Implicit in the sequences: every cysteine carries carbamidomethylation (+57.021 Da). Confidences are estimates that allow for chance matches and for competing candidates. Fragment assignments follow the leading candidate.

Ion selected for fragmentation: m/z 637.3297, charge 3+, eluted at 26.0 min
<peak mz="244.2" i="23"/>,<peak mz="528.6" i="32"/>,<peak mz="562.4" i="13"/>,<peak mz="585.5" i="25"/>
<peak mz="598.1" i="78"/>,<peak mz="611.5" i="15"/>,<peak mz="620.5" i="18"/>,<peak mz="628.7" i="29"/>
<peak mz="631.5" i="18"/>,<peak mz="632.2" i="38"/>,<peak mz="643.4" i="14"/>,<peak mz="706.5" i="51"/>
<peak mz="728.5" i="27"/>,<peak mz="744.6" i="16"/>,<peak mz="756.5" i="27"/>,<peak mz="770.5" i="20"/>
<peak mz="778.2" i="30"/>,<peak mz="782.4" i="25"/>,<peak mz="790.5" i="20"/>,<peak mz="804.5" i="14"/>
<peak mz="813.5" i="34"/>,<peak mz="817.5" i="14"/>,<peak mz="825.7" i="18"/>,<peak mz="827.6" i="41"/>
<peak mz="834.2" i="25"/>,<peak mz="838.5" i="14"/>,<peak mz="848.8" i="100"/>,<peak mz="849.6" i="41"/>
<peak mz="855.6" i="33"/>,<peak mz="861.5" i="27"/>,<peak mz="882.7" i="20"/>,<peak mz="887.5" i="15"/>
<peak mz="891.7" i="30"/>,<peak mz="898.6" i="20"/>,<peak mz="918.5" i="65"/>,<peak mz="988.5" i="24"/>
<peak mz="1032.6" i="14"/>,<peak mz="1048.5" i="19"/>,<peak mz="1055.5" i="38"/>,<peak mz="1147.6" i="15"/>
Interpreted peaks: 244.2: y2 +PK; 861.5: y7; 918.5: y8 +G; 1055.5: y9 +H; 528.6: y9^2+; 827.6: y15^2+; 891.7: y16^2+ +Q; 643.4: b6; 756.5: b7 +L; 855.6: b8 +V; 834.2: b15^2+; 838.5: b8-17; 1032.6: b10-17; 728.5: a7; 882.7: b16^2+ or y16-18^2+
Best match: KQDSAILVHGPDNYQPK
Confidence: confident
PTMs: none | Elemental formula: C84H132N24O27 | Intensity explained: 38% | Backbone bonds with an ion: 8 of 16 | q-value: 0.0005

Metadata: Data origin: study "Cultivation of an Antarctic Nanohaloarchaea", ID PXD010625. Sample conditions: run type: fraction series; organism: Candidatus Nanohaloarchaeum antarcticus with Halorubrum lacusprofundi (enrichment co-culture); material: cells (whole cell protein extract); extract: SDS-PAGE gel slice, in-gel trypsin digest; fraction: gel slice below 52 kDa. Cleaved with trypsin. Mass spectrometer used: Orbitrap Fusion Lumos. Fragment tolerance: 0.5 m/z.